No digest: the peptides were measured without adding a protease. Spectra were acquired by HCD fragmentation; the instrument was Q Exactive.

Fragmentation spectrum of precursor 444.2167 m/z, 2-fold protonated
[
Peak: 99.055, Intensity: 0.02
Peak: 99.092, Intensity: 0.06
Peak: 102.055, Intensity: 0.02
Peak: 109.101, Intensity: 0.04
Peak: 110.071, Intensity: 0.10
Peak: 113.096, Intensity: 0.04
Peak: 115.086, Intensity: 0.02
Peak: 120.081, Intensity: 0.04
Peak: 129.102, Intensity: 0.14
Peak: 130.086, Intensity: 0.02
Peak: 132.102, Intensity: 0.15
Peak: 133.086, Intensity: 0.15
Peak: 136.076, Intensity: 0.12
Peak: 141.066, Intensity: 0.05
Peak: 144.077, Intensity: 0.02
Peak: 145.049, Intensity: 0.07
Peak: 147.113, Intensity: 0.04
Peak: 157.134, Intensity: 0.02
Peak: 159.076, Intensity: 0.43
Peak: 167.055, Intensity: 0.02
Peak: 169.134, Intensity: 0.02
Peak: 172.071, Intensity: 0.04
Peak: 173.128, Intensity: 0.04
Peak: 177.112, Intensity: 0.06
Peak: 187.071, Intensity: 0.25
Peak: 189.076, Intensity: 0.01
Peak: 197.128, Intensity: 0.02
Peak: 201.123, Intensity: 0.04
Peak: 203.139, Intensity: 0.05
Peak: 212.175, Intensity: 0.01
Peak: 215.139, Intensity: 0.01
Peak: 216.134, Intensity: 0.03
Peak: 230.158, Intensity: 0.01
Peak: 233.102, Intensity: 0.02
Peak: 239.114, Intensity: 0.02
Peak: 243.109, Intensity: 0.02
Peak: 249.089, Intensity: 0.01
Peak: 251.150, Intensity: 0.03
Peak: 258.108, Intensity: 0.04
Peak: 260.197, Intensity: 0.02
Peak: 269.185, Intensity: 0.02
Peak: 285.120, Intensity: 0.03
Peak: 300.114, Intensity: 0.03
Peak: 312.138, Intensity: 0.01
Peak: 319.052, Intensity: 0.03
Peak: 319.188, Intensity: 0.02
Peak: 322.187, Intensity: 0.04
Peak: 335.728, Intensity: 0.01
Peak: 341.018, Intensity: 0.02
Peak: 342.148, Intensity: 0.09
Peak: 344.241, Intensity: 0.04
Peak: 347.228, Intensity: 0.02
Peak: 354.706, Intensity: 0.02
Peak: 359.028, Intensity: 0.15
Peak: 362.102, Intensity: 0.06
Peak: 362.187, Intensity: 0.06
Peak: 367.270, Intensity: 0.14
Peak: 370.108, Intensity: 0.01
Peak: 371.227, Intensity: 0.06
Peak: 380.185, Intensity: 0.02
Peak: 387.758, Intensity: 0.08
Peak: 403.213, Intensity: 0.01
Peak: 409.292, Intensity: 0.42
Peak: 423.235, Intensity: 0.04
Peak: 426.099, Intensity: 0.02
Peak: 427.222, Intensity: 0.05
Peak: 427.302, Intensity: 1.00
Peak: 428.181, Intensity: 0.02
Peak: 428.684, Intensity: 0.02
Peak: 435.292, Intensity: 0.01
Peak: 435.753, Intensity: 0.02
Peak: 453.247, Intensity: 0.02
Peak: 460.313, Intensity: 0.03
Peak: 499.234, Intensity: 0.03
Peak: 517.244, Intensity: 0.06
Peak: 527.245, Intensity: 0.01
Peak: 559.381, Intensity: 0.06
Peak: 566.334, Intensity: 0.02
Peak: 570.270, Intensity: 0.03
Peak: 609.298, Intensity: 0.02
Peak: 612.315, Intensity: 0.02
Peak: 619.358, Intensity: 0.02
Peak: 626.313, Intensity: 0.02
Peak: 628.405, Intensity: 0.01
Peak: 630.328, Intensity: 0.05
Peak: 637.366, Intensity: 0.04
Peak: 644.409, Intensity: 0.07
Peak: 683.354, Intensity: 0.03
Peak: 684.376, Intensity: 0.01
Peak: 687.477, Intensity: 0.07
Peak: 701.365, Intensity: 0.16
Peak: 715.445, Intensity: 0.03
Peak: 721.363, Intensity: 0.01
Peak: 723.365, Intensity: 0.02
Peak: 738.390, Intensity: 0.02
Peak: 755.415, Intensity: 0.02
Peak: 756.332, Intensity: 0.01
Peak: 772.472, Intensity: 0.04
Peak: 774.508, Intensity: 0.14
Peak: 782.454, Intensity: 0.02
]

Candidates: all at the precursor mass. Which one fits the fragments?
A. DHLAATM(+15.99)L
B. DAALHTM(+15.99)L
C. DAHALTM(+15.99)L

DAALHTM(+15.99)L (B). Matched fragment ions of the b and y series: 4 for A, 9 for B and 6 for C.

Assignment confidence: 0.99
Peak annotations: 110.07 -> H immonium; 132.10 -> y1; 159.08 -> a2; 187.07 -> b2; 215.14 -> y2-CH4SO; 258.11 -> b3; 322.19 -> internal-ALH; 380.19 -> y3; 423.24 -> internal-ALHT; 453.25 -> y4-CH4SO; 499.23 -> y4-H2O; 517.24 -> y4; 566.33 -> y5-CH4SO; 609.30 -> b6; 612.32 -> y5-H2O; 630.33 -> y5; 637.37 -> y6-CH4SO; 683.35 -> y6-H2O; 701.37 -> y6; 756.33 -> b7
Apparently also in the isolation window: NGAARLTAL, charge 2, m/z 443.76; its peaks: 172.07 -> b2; 203.14 -> y2; 243.11 -> b3; 644.41 -> y6; 684.38 -> b7; 715.45 -> y7; 755.42 -> b8; 772.47 -> y8